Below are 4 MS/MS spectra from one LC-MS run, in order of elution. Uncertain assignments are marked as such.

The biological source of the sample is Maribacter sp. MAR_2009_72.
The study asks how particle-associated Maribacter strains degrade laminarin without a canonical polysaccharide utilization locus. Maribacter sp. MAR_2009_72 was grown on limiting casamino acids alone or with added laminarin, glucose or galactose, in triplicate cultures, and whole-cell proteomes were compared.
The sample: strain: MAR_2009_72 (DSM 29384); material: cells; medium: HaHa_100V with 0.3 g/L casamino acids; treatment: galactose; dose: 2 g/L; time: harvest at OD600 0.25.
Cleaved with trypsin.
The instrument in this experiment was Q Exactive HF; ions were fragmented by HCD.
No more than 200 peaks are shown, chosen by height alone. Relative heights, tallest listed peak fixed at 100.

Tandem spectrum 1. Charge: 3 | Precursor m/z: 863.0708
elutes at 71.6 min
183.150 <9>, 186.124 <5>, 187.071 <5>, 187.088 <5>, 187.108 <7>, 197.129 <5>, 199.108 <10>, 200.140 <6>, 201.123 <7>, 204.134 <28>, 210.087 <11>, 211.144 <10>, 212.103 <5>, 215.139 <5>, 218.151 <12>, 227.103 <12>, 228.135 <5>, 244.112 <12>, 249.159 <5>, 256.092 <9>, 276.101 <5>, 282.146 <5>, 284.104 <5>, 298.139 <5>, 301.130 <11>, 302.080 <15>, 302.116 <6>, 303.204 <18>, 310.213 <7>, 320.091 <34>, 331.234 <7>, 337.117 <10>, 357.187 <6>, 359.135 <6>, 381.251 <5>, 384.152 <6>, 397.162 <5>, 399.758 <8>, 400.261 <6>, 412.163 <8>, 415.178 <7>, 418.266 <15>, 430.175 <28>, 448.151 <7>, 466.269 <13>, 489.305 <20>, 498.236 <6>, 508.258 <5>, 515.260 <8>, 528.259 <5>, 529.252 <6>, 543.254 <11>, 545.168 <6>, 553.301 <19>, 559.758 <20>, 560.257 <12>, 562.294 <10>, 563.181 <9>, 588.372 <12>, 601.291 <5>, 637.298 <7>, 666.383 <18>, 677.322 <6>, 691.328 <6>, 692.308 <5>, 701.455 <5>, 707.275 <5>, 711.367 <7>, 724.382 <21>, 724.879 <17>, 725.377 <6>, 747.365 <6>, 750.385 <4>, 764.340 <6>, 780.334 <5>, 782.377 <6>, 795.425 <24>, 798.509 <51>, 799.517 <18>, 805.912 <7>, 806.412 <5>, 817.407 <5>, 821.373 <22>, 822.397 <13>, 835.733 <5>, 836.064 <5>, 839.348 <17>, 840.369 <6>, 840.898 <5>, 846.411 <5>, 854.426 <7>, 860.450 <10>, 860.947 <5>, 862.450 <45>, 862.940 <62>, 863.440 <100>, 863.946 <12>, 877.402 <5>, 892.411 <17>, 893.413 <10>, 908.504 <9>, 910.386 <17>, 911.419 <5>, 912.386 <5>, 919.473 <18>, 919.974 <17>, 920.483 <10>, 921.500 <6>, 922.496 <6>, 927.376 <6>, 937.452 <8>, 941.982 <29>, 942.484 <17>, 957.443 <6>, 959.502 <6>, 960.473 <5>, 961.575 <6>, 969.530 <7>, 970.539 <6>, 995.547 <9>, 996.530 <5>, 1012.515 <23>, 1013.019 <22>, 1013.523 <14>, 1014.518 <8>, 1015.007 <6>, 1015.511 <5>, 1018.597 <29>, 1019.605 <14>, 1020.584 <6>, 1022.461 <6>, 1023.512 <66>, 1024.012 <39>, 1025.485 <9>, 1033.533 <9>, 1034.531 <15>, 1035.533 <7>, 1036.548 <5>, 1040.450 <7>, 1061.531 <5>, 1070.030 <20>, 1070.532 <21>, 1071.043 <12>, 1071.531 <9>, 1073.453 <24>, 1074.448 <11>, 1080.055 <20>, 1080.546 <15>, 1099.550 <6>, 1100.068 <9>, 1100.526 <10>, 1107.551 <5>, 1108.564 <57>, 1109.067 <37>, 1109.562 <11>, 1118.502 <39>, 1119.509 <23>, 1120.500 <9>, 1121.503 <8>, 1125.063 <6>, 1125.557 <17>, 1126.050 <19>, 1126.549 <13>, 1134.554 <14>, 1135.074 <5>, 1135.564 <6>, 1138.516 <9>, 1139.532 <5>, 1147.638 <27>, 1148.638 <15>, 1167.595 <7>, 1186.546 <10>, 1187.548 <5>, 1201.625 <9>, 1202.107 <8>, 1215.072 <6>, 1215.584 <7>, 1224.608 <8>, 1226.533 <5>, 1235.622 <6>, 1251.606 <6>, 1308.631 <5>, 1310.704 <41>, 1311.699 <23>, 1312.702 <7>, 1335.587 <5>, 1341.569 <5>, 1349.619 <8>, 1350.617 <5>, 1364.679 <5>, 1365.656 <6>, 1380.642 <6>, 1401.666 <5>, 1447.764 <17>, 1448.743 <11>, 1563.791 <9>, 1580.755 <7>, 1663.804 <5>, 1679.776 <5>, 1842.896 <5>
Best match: DGM(ox)QDWINYHYEGYPLVASLAK isolated at M+1, 99%
Theoretical neutral mass: 2585.1897 Da
Bond coverage: 17 of 21
Precursor neutral mass: 2586.191 Da (M+1 peak)
Order not fixed by the main ion series: D1-M3, I7-N8, A21-K22
Labelled peaks:
* 200.140 = y2-H2O
* 201.123 = y2-NH3
* 218.151 = y2
* 256.092 = b3-CH4SO
* 302.080 = b3-H2O
* 310.213 = internal PLV
* 320.091 = b3
* 331.234 = y3
* 381.251 = internal PLVA
* 384.152 = b4-CH4SO
* 399.758 = y8 2+
* 400.261 = y8 2+ isotope
* 418.266 = y4
* 430.175 = internal QDW
* 448.151 = b4
* 489.305 = y5
* 528.259 = internal INYH
* 543.254 = internal QDWI
* 545.168 = b5-H2O
* 563.181 = b5
* 588.372 = y6
* 701.455 = y7
* 724.382 = y13 2+
* 724.879 = y13 2+ isotope
* 725.377 = y13 2+ 2nd isotope
* 798.509 = y8
* 799.517 = y8 isotope
* 805.912 = y14 2+
* 806.412 = y14 2+ isotope
* 854.426 = y15-NH3 2+
* 912.386 = b8-CH4SO
* 919.473 = y16 2+
* 919.974 = y16 2+ isotope
* 920.483 = y16 2+ 2nd isotope
* 961.575 = y9
* 1012.515 = y17 2+
* 1013.019 = y17 2+ isotope
* 1013.523 = y17 2+ 2nd isotope
* 1018.597 = y10
* 1019.605 = y10 isotope
* 1040.450 = b17-H2O 2+
* 1061.531 = y18-NH3 2+
* 1070.030 = y18 2+
* 1070.532 = y18 2+ isotope
* 1071.043 = y18 2+ 2nd isotope
* 1125.063 = y19-H2O 2+
* 1125.557 = y19-NH3 2+
* 1126.050 = y19-NH3 2+ isotope
* 1126.549 = y19-NH3 2+ 2nd isotope
* 1147.638 = y11
* 1148.638 = y11 isotope
* 1310.704 = y12
* 1311.699 = y12 isotope
* 1312.702 = y12 2nd isotope
* 1447.764 = y13

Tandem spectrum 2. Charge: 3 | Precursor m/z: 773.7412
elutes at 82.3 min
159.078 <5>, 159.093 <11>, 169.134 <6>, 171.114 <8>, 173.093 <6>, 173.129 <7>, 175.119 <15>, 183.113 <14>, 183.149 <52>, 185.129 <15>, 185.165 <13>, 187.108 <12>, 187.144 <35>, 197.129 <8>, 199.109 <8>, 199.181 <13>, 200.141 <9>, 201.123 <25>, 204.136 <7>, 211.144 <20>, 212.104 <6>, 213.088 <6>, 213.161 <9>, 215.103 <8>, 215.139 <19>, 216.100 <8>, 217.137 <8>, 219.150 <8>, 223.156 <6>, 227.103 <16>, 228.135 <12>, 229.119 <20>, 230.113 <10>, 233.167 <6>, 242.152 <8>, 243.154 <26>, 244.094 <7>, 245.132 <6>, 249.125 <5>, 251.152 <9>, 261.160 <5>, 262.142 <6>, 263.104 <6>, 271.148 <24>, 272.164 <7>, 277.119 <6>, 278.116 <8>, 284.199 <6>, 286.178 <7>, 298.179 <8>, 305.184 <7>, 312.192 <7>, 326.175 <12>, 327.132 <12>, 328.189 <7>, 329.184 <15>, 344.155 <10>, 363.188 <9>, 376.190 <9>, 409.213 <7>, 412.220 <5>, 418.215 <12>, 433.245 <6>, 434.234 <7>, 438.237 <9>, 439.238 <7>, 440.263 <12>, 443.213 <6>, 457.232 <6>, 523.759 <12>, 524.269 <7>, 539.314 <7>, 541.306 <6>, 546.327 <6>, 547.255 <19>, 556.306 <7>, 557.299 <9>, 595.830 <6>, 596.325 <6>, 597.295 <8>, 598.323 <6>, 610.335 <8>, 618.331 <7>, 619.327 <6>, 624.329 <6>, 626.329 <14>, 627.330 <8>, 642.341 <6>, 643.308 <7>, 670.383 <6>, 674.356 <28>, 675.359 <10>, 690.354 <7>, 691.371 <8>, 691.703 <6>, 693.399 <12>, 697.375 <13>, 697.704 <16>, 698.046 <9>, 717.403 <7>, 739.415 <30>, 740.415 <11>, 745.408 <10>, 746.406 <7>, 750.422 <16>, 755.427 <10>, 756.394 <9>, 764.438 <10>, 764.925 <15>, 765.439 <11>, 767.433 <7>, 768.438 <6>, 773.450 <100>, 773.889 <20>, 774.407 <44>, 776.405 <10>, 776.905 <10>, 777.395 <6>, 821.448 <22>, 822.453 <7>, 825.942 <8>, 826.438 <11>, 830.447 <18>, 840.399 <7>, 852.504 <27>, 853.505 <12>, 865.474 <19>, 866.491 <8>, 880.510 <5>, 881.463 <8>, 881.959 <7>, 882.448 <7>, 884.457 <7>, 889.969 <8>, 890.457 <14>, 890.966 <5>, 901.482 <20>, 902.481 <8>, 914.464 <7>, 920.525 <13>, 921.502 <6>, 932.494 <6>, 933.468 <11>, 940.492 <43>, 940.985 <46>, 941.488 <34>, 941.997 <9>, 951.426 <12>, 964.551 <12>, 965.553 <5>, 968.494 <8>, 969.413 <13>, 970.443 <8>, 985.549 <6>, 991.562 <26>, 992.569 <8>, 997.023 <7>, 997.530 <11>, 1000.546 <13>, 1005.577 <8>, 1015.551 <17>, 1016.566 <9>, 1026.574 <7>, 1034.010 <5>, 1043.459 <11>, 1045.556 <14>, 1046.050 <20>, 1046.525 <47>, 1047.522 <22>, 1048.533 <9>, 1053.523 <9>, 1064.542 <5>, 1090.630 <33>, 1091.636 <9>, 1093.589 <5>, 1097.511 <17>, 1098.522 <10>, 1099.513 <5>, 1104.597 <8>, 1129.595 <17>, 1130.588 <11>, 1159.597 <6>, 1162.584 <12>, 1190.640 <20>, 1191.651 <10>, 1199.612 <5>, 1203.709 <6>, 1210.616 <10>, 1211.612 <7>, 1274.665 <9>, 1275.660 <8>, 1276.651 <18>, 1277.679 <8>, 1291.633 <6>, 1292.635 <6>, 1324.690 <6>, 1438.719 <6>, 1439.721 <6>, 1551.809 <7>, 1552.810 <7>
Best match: IDPITQVLDIIKENEYATDK isolated at M+1, 99%
Theoretical neutral mass: 2317.2053 Da
Bond coverage: 14 of 19
Precursor neutral mass: 2318.202 Da (M+1 peak)
Order not fixed by the main ion series: I1-D2, D9-I10, E13-E15, D19-K20
Labelled peaks:
* 173.093 = y3-H2O 2+
* 201.123 = a2
* 229.119 = b2
* 262.142 = y2
* 298.179 = a3
* 326.175 = b3
* 363.188 = y3
* 434.234 = y4
* 597.295 = y5
* 697.375 = y18 3+
* 697.704 = y18 3+ isotope
* 750.422 = b7-NH3
* 767.433 = b7
* 768.438 = b7 isotope
* 776.405 = y13 2+
* 776.905 = y13 2+ isotope
* 825.942 = y14 2+
* 826.438 = y14 2+ isotope
* 880.510 = b8
* 881.463 = y15-NH3 2+
* 881.959 = y15-NH3 2+ isotope
* 889.969 = y15 2+
* 940.492 = y16 2+
* 940.985 = y16 2+ isotope
* 941.488 = y16 2+ 2nd isotope
* 941.997 = y16 2+ 3rd isotope
* 951.426 = y8-H2O
* 969.413 = y8
* 997.023 = y17 2+
* 997.530 = y17 2+ isotope
* 1045.556 = y18 2+
* 1046.050 = y18 2+ isotope
* 1090.630 = b10-H2O
* 1091.636 = b10-H2O isotope
* 1097.511 = y9
* 1098.522 = y9 isotope
* 1203.709 = b11-H2O
* 1210.616 = y10
* 1211.612 = y10 isotope
* 1438.719 = y12
* 1439.721 = y12 isotope
* 1551.809 = y13
* 1552.810 = y13 isotope

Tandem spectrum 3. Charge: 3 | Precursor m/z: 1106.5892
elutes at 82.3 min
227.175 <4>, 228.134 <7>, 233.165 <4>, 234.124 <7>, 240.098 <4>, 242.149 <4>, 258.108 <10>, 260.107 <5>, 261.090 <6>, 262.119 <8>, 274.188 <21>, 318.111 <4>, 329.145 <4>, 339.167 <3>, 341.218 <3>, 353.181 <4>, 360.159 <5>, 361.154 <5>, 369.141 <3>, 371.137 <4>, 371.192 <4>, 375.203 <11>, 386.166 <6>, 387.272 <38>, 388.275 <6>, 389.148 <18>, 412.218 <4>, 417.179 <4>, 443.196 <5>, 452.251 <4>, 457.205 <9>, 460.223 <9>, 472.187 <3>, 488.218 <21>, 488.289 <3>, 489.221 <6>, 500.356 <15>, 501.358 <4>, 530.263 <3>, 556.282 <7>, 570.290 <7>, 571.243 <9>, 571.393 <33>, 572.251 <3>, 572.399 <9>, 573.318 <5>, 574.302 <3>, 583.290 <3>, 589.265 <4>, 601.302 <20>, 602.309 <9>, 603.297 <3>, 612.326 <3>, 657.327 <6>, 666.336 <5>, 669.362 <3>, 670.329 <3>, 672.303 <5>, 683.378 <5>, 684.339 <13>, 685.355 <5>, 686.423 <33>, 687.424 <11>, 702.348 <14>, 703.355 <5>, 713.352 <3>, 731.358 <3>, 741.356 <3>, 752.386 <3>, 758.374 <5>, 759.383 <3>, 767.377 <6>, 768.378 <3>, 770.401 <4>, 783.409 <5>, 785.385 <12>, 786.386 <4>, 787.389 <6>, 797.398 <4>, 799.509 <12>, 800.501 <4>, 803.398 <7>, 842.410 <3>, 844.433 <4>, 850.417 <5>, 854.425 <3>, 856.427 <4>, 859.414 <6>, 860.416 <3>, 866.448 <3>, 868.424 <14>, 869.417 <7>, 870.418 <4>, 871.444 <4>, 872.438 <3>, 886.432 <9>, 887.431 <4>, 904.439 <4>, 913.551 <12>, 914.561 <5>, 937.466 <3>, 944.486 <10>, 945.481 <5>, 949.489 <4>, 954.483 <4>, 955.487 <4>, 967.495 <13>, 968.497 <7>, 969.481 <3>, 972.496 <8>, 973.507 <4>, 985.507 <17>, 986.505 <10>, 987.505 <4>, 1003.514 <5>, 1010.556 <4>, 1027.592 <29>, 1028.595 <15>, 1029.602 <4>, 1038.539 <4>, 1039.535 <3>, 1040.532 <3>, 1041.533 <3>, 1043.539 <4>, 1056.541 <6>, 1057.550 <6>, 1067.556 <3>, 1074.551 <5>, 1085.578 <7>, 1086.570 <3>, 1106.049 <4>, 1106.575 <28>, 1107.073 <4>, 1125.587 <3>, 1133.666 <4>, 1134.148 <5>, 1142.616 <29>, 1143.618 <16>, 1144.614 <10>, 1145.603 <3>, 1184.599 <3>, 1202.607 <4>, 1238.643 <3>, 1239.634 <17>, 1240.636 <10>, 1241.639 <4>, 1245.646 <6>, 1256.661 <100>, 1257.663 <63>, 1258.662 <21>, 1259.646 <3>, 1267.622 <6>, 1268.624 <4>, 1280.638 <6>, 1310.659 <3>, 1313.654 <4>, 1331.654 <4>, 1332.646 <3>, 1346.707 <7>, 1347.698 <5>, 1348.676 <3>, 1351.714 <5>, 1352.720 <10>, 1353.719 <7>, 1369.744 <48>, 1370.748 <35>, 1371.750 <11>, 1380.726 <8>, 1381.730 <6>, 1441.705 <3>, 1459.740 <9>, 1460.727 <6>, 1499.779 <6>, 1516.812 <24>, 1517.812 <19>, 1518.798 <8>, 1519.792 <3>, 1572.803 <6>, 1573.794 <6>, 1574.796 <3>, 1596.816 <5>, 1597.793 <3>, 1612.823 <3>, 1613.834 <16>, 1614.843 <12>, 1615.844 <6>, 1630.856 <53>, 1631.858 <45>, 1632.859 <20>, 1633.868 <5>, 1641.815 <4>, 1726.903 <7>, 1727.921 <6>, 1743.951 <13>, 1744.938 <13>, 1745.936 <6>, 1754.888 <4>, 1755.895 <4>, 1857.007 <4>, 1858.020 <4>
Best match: AGMEVLTTTVAQEQLINFINDNNIDALLVR isolated at M+2, 98%
Theoretical neutral mass: 3314.7180 Da
Bond coverage: 25 of 29
Precursor neutral mass: 3316.746 Da (M+2 peak)
Order not fixed by the main ion series: A1-M3, Q14-L15, V29-R30
Labelled peaks:
* 227.175 = internal LI
* 228.134 = internal IN
* 234.124 = internal NF-CO
* 240.098 = internal QE-H2O
* 242.149 = internal QL
* 258.108 = internal QE
* 260.107 = b3
* 261.090 = internal ME
* 262.119 = internal NF
* 274.188 = y2
* 318.111 = internal GME
* 329.145 = internal AQE
* 341.218 = internal LIN
* 353.181 = internal EQL-H2O
* 360.159 = internal MEV
* 361.154 = a4
* 371.137 = b4-H2O
* 371.192 = internal EQL
* 375.203 = internal INF
* 386.166 = internal QEQ
* 387.272 = y3
* 388.275 = y3 isotope
* 389.148 = b4
* 417.179 = internal GMEV
* 457.205 = internal AQEQ
* 460.223 = a5
* 488.218 = b5
* 488.289 = internal LINF
* 489.221 = b5 isotope
* 500.356 = y4
* 501.358 = y4 isotope
* 571.393 = y5
* 572.399 = y5 isotope
* 583.290 = b6-H2O
* 601.302 = b6
* 602.309 = b6 isotope
* 684.339 = b7-H2O
* 686.423 = y6
* 687.424 = y6 isotope
* 702.348 = b7
* 703.355 = b7 isotope
* 785.385 = b8-H2O
* 786.386 = b8-H2O isotope
* 787.389 = b8-H2O 2nd isotope
* 799.509 = y7
* 803.398 = b8
* 886.432 = b9-H2O
* 887.431 = b9-H2O isotope
* 904.439 = b9
* 913.551 = y8
* 914.561 = y8 isotope
* 985.507 = b10-H2O
* 986.505 = b10-H2O isotope
* 987.505 = b10-H2O 2nd isotope
* 1003.514 = b10
* 1010.556 = y9-NH3
* 1027.592 = y9
* 1028.595 = y9 isotope
* 1029.602 = y9 2nd isotope
* 1056.541 = b11-H2O
* 1057.550 = b11-H2O isotope
* 1074.551 = b11
* 1125.587 = y10-NH3
* 1142.616 = y10
* 1143.618 = y10 isotope
* 1144.614 = y10 2nd isotope
* 1184.599 = b12-H2O
* 1202.607 = b12
* 1238.643 = y11-H2O
* 1239.634 = y11-NH3
* 1240.636 = y11-NH3 isotope
* 1241.639 = y11-NH3 2nd isotope
* 1256.661 = y11
* 1257.663 = y11 isotope
* 1258.662 = y11 2nd isotope
* 1331.654 = b13
* 1352.720 = y12-NH3
* 1353.719 = y12-NH3 isotope
* 1369.744 = y12
* 1370.748 = y12 isotope
* 1371.750 = y12 2nd isotope
* 1441.705 = b14-H2O
* 1499.779 = y13-NH3
* 1516.812 = y13
* 1517.812 = y13 isotope
* 1572.803 = b15
* 1573.794 = b15 isotope
* 1574.796 = b15 2nd isotope
* 1613.834 = y14-NH3
* 1614.843 = y14-NH3 isotope
* 1615.844 = y14-NH3 2nd isotope
* 1630.856 = y14
* 1631.858 = y14 isotope
* 1632.859 = y14 2nd isotope
* 1633.868 = y14 3rd isotope
* 1726.903 = y15-NH3
* 1727.921 = y15-NH3 isotope
* 1743.951 = y15

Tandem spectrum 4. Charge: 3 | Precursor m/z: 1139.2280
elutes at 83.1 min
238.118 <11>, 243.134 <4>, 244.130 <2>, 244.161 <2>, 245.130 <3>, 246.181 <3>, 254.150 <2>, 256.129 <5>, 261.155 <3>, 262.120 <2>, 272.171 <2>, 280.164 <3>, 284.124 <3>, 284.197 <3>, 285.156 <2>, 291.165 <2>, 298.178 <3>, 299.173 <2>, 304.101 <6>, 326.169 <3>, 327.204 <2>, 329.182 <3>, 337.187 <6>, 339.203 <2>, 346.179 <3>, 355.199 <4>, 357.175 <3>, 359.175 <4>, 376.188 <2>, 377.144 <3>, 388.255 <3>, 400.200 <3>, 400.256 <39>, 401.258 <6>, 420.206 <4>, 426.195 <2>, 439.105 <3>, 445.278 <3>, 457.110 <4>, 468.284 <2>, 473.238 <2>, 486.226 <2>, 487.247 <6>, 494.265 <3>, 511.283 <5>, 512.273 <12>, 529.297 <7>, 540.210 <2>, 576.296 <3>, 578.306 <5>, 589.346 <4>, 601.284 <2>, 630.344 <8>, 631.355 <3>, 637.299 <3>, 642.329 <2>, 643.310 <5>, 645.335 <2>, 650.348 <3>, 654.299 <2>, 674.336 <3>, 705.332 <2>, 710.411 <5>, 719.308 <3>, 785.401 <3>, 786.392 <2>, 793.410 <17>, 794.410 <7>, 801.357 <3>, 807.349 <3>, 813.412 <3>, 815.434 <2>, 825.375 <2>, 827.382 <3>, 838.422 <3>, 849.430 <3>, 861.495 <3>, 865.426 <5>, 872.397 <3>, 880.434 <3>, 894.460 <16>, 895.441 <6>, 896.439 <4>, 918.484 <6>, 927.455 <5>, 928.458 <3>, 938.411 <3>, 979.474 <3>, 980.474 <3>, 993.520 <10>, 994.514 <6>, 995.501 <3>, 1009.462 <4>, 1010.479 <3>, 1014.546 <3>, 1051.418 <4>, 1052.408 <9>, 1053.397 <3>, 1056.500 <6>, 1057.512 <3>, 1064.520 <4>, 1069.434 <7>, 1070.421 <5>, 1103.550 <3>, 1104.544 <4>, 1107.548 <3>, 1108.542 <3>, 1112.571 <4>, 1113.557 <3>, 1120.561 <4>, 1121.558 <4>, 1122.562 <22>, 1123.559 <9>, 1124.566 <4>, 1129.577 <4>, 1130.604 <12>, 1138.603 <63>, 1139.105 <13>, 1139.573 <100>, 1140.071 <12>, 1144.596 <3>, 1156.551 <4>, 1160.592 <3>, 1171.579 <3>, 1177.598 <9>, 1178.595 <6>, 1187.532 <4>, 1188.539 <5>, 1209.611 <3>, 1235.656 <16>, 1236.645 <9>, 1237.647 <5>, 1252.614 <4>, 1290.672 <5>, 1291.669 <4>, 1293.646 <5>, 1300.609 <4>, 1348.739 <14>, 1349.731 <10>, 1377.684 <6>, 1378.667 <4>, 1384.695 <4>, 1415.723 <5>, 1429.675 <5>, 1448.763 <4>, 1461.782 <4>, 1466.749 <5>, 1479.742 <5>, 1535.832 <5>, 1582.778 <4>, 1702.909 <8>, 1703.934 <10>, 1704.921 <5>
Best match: IMFNTEDSMPLSVDMPASVILEVTYTEPGVK isolated at M+2, 75%; or IMFN(deam)TEDSMPLSVDMPASVILEVTYTEPGVK isolated at M+1, 10%
Either deamidation, or the instrument picked a heavier isotope.
Precursor neutral mass: 3414.662 Da (M+2 peak)
Labelled peaks, taking the likeliest candidate:
* 238.118 = internal PAS-H2O
* 245.130 = b2
* 246.181 = y2
* 254.150 = internal PGV
* 256.129 = internal PAS
* 280.164 = internal PLS-H2O
* 284.124 = internal EPG
* 298.178 = internal PLS
* 355.199 = internal PASV
* 400.256 = y4
* 401.258 = y4 isotope
* 468.284 = internal PASVI
* 511.283 = y5-H2O
* 512.273 = y5-NH3
* 529.297 = y5
* 630.344 = y6
* 643.310 = internal PLSVDM
* 719.308 = b6-NH3
* 793.410 = y7
* 794.410 = y7 isotope
* 894.460 = y8
* 938.411 = b8
* 993.520 = y9
* 1051.418 = b9-H2O
* 1052.408 = b9-NH3
* 1069.434 = b9
* 1104.544 = y10-H2O
* 1122.562 = y10
* 1123.559 = y10 isotope
* 1124.566 = y10 2nd isotope
* 1235.656 = y11
* 1348.739 = y12
* 1349.731 = y12 isotope
* 1702.909 = y16